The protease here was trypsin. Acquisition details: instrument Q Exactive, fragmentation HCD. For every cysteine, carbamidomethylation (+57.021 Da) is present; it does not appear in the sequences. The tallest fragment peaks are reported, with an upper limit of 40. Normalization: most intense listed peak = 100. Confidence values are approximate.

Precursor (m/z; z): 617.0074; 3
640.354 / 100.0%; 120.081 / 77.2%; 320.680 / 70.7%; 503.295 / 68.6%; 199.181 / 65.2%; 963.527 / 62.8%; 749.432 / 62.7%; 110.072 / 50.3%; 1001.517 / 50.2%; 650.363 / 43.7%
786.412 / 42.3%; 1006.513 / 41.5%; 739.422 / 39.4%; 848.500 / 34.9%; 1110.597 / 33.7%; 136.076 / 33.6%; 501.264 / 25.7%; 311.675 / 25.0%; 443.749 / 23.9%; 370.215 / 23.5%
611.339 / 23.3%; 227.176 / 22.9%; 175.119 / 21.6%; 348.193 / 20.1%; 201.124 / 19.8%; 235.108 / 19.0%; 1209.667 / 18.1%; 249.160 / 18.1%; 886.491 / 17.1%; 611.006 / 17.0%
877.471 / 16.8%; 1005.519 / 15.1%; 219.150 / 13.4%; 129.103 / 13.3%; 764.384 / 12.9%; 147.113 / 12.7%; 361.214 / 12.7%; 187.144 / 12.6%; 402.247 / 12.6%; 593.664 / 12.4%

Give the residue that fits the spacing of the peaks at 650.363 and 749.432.
Subtraction gives 99.069, which matches the residue mass of valine (V) (99.068).

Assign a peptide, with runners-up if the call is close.
1) APIRPDVVN(deam)FVHTNLR, 99%

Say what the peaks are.
y5+ 640.354
immonium F 120.081
y5++ 320.680
y4+ 503.295
b9+ 963.527
b7+ 749.432
immonium H 110.072
y8+ 1001.517
b6+ 650.363
y6+ 739.422
b8+ 848.500
b10+ 1110.597
y8++ 501.264
y5-H2O++ 311.675
y7++ 443.749
y6++ 370.215
precursor-NH3+++ 611.339
y1+ 175.119
b11+ 1209.667
y7+ 886.491
precursor-H2O+++ 611.006
y6-H2O++ 361.214
y3+ 402.247

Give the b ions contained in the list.
b6, b7, b8, b9, b10 and b11.